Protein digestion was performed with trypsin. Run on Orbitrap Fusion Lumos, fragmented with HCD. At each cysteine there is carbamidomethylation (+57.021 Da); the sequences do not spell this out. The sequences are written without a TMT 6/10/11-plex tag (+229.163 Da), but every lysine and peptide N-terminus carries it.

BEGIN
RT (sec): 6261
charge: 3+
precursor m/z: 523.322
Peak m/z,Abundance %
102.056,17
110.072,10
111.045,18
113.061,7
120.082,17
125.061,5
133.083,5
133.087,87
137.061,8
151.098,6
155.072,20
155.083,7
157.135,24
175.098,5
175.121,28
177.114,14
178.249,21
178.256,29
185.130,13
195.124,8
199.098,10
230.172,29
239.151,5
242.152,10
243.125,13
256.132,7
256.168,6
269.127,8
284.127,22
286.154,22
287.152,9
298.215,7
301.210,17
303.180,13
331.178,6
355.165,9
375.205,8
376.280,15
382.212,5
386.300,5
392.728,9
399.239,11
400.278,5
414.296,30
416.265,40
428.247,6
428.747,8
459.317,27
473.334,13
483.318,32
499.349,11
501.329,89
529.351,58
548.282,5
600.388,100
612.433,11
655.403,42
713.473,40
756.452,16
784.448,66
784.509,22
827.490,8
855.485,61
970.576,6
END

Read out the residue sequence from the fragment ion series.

For precursor m/z 523.322 and charge 3+: neutral mass 1566.944 Da.

y fragments, read from the C-terminus, starting with one water and one proton (19.018):
y1 175.121: +156.103 = R
y2 303.180: +128.059 = Q
y3 416.265: +113.085 = L/I
y4 529.351: +113.086 = L/I
y5 600.388: +71.037 = A
y6 713.473: +113.085 = L/I
y7 784.509: +71.036 = A
y ion 970.576: +186.067 = a gap that fits W, or A + D, or E + G (order open)
The whole peptide (MH+) lies 597.38 above the last y ion, matching residues left unassigned

b ladder (N-terminus first), start = proton (1.007):
b1 301.210: +300.203 = A with the terminal +229.16
b2 414.296: +113.086 = L/I
b3 501.329: +87.033 = S
b5 655.403: +154.074 = a gap that fits G + P (order open)
b6 784.448: +129.045 = E
b7 855.485: +71.037 = A

b 501.329 plus y 970.576 differs from the neutral mass plus two protons by 97.05 = P
b 655.403 plus y 970.576 differs from the neutral mass plus two protons by 57.02 = G

Answer: the peptide is ALSPGEALAIIQR, with calculated mass 1566.930 Da. The mass differences alone cannot distinguish L from I.

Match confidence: confident
Ion assignments: 102.056 E immonium; 155.083 internal PG; 157.135 internal AL-CO; 175.121 y1; 185.130 internal AL; 230.172 whole tag; 242.152 internal IQ; 256.168 internal ALA; 284.127 internal PGE; 286.154 y2-NH3; 298.215 internal LAI; 301.210 b1; 303.180 y2; 355.165 internal PGEA; 386.300 a2; 399.239 y3-NH3; 414.296 b2; 416.265 y3; 473.334 a3; 483.318 b3-H2O; 501.329 b3; 529.351 y4; 600.388 y5; 655.403 b5; 713.473 y6; 756.452 a6; 784.448 b6; 784.509 y7; 827.490 a7; 855.485 b7; 970.576 y9